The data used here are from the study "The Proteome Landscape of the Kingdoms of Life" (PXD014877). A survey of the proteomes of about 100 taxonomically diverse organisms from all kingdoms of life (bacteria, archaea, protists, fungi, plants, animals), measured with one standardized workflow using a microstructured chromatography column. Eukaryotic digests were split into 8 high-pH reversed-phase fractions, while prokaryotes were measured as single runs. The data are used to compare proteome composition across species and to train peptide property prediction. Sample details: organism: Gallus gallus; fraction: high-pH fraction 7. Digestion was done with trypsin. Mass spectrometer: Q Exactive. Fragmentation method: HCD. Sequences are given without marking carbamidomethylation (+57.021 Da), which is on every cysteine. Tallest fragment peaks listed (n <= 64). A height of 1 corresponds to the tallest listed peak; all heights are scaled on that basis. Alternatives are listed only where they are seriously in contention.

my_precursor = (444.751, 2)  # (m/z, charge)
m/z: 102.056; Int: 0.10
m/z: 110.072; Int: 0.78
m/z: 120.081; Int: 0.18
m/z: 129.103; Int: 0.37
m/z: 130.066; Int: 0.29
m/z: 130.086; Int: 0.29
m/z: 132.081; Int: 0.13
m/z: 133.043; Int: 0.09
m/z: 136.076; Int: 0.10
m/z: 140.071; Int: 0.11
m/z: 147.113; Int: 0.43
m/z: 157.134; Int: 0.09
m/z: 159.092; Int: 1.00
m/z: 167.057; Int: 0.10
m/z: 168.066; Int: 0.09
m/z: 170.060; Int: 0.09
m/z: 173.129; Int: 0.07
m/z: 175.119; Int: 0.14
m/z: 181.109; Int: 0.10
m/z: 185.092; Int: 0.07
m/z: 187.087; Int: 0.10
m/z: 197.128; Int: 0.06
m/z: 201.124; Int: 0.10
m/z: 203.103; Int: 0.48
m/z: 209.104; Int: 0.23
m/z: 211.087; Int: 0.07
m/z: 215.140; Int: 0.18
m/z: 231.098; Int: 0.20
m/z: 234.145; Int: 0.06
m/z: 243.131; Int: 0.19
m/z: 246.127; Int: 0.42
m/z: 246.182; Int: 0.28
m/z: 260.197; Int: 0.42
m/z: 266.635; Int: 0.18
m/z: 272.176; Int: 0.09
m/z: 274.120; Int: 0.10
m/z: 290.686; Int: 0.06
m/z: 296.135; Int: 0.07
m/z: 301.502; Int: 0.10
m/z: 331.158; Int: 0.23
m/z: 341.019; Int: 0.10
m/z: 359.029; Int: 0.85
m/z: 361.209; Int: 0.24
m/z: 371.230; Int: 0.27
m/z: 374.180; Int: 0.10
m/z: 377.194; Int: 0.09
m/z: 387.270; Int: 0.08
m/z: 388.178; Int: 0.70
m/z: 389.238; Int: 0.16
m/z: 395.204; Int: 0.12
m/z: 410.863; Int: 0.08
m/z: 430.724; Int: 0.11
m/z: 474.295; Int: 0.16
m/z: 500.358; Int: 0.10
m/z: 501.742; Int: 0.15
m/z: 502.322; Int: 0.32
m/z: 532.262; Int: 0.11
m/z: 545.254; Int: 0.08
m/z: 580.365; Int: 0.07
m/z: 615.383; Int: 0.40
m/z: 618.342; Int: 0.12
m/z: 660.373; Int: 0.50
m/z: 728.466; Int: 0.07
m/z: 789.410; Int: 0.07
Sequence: CLDLLVR
Estimated confidence: 80%
Neutral mass: 887.487 Da
Peak annotations: 133.043 a1, 175.119 y1, 246.127 a2, 274.120 b2, 387.270 y3, 500.358 y4, 615.383 y5, 728.466 y6